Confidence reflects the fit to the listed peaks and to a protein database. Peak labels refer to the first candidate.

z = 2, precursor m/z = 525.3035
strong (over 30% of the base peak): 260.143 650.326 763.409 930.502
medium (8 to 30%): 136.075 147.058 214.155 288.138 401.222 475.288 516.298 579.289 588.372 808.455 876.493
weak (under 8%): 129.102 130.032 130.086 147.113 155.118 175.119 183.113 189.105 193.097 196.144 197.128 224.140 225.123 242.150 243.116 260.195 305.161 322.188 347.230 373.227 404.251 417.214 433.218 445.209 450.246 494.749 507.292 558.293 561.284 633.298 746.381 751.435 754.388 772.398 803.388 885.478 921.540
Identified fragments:
mz,ion
147.113,y1
260.195,y2
347.230,y3
404.251,y4
475.288,y5
588.372,y6
751.435,y7
808.455,y8
921.540,y9
242.150,b2
129.102,y1-H2O
130.086,y1-NH3
224.140,b2-H2O
225.123,b2-NH3
445.209,b4-NH3
558.293,b5-NH3
772.398,b8-H2O
885.478,b9-H2O
214.155,a2
516.298,prec-H2O++
136.075,imm. Y
Peptide candidates:
1. QLGYLAGSIK	0.99
PTMs: none
Molecular formula: C48H80N12O14
Calculated monoisotopic mass: 1048.5917 Da
Precursor mass error: +0.7 ppm
Matched intensity: 25%
Cleavages seen: 9 of 9
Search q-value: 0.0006
Neutral mass: 1048.592 Da

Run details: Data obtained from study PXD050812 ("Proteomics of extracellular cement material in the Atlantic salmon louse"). organism=Lepeophtheirus salmonis. The study characterises major vault protein paralogues in the salmon louse and their expression across tissues. A single gel band at about 100 kDa from cement of adult female lice was analysed by proteomics to identify the protein. Sample conditions: material: cement (egg string material); time: adult female; extract: SDS-PAGE gel band at 100 kDa. The enzyme used for digestion was trypsin. Instrument used: Orbitrap Eclipse. Fragmentation used: HCD.